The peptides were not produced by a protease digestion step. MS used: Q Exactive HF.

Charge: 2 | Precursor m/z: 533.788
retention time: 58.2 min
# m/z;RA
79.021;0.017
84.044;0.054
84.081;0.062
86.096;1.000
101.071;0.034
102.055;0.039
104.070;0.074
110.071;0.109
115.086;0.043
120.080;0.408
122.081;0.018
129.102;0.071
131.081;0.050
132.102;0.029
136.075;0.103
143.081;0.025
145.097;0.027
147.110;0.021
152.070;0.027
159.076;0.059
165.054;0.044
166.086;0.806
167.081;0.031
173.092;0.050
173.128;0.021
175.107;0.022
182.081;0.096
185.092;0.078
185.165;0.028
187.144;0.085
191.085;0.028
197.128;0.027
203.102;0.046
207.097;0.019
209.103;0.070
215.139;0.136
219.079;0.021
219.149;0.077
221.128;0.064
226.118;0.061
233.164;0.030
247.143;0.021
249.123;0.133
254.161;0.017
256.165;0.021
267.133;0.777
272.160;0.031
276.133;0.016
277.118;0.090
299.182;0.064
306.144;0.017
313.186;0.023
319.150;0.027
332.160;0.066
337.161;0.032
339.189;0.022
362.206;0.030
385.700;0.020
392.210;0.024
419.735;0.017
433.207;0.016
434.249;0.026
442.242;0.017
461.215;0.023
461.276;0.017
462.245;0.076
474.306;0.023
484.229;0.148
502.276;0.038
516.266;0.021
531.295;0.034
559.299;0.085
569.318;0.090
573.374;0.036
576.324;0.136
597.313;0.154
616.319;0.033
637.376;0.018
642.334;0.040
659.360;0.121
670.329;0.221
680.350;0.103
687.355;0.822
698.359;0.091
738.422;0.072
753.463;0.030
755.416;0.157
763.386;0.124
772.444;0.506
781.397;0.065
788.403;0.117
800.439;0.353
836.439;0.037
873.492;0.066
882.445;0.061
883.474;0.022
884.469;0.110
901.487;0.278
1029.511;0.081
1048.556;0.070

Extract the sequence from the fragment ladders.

Precursor m/z 533.788 at 2+ works out to 1065.561 Da neutral mass.

The b ladder begins at 1.007 (a proton) and is read from the N-terminus:
b2 143.081: +142.074 = a mass that would fit A + A
b3 299.182: +156.101 = R
b4 462.245: +163.063 = Y
b5 559.299: +97.054 = P
b6 687.355: +128.056 = Q
b7 800.439: +113.084 = L/I
b8 901.487: +101.048 = T
MH+ - H2O - last b ion: 147.07 = F

So far the sequence reads [gap 142.074]RYPQLTF, with masses in place of the unread parts. Each L may be isoleucine.

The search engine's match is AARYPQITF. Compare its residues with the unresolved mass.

The gap of 142.074 is AA, calculated 142.074.
Whole peptide: calculated 1065.561 Da, measured 1065.561.

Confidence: 99%
Annotation: imm Q-NH3 = 84.04 | imm L/I = 86.10 | imm Q = 101.07 | a2 = 115.09 | imm F = 120.08 | imm Y = 136.08 | b2 = 143.08 | y1 = 166.09 | int IT-CO = 187.14 | int IT-H2O = 197.13 | int IT = 215.14 | int PQ = 226.12 | y2-H2O = 249.12 | y2 = 267.13 | b3 = 299.18 | y3-H2O = 362.21 | b7-NH3++ = 392.21 | a4 = 434.25 | b8-H2O++ = 442.24 | b4 = 462.25 | b5 = 559.30 | a6 = 659.36 | b6-NH3 = 670.33 | b6 = 687.36 | a7 = 772.44 | b7 = 800.44 | a8 = 873.49 | b8-H2O = 883.47 | b8 = 901.49